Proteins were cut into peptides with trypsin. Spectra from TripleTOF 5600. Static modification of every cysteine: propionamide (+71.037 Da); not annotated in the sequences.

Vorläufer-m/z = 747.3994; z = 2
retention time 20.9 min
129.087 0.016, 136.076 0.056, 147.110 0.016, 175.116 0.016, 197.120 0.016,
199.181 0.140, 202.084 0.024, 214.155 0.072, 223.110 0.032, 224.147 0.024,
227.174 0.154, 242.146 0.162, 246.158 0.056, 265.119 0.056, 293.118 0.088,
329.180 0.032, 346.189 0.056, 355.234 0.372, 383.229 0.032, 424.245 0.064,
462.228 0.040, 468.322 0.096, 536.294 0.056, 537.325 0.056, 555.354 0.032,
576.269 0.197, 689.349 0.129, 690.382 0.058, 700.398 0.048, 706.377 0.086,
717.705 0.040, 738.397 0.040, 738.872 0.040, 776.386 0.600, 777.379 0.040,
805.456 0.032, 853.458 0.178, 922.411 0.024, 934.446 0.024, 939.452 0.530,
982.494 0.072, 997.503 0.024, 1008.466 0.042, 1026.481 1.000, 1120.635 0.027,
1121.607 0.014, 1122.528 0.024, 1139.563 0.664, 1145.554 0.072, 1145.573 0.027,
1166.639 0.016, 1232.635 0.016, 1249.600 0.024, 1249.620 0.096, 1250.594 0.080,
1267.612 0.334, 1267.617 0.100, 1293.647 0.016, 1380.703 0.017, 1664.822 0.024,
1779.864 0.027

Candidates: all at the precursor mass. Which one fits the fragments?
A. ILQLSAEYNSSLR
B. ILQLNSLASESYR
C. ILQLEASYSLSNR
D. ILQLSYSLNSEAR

Option D. Matched ions (b and y): 10 for A, 8 for B, 8 for C and 16 for D.

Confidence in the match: 99%
Marked peaks:
m/z 136.076: imm. Y
m/z 175.116: y1
m/z 199.181: a2
m/z 214.155: int. LQ-28
m/z 227.174: b2
m/z 242.146: int. LQ
m/z 246.158: y2
m/z 329.180: int. QLS
m/z 355.234: b3
m/z 462.228: y4
m/z 468.322: b4
m/z 555.354: b5
m/z 576.269: y5
m/z 689.349: y6
m/z 700.398: b6-18
m/z 738.397: p-18^2
m/z 776.386: y7
m/z 805.456: b7
m/z 922.411: y8-17
m/z 939.452: y8
m/z 1008.466: y9-18
m/z 1026.481: y9
m/z 1122.528: y10-17
m/z 1139.563: y10
m/z 1249.620: y11-18
m/z 1250.594: y11-17
m/z 1267.617: y11
m/z 1380.703: y12